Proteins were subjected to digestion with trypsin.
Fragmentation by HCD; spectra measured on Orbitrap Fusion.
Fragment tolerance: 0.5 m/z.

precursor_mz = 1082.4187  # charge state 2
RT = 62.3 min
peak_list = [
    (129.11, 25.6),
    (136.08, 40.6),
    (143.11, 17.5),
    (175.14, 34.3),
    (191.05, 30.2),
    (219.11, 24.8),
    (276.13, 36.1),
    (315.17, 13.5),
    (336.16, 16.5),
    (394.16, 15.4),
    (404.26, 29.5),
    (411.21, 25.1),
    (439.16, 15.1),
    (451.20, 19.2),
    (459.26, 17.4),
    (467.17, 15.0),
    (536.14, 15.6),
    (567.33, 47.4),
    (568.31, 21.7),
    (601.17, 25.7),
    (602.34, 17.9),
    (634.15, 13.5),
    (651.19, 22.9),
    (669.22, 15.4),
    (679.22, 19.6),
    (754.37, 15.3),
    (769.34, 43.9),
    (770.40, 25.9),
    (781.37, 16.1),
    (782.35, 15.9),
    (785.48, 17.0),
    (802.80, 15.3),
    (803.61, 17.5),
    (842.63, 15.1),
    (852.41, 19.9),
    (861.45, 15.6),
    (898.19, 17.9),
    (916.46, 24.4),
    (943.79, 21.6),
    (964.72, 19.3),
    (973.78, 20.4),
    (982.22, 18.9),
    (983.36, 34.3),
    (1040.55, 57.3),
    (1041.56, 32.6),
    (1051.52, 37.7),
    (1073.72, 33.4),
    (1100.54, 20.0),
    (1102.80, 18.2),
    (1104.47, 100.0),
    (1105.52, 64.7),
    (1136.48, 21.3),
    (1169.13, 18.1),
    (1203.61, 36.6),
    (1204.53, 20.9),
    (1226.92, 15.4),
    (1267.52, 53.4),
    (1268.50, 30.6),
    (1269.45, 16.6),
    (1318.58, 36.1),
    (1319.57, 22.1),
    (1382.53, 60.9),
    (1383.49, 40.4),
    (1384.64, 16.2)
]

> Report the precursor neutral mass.
That works out to 2162.823 Da: (m/z − 1.00728) × 2.

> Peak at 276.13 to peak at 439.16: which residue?
Gap of 163.03 observed, consistent with residue mass 163.06 for tyrosine (Y).

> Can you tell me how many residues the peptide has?
19 amino acid residues.

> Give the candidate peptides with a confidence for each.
{"SMGYDDLDYGMM(+15.99)SDYGTAR": 0.95}

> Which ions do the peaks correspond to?
immonium Y = 136.08, y1 = 175.14, a2 = 191.05, b2 = 219.11, b3 = 276.13, y4 = 404.26, a4 = 411.21, b4 = 439.16, b5-H2O = 536.14, y5 = 567.33, y5 iso1 = 568.31, b6-H2O = 651.19, b6 = 669.22, a7 = 754.37, y7 = 769.34, y7 iso1 = 770.40, b7 = 782.35, y8 = 916.46, prec-H2O(2+) = 1073.72, y10 = 1104.47, y10 iso1 = 1105.52, y11 = 1267.52, y11 iso1 = 1268.50, y12 = 1382.53, y12 iso1 = 1383.49

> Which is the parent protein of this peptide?
Catenin delta-1 (Ctnnd1, P30999), residues 288 to 306; number of other genes with the same peptide: 2.

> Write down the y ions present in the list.
y1, y4, y5, y7, y8, y10, y11 and y12.

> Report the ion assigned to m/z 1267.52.
m/z 1267.52: y11, the last 11 residues (YGMMSDYGTAR), charge 1+.

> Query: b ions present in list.
b2, b3, b4, b6 and b7.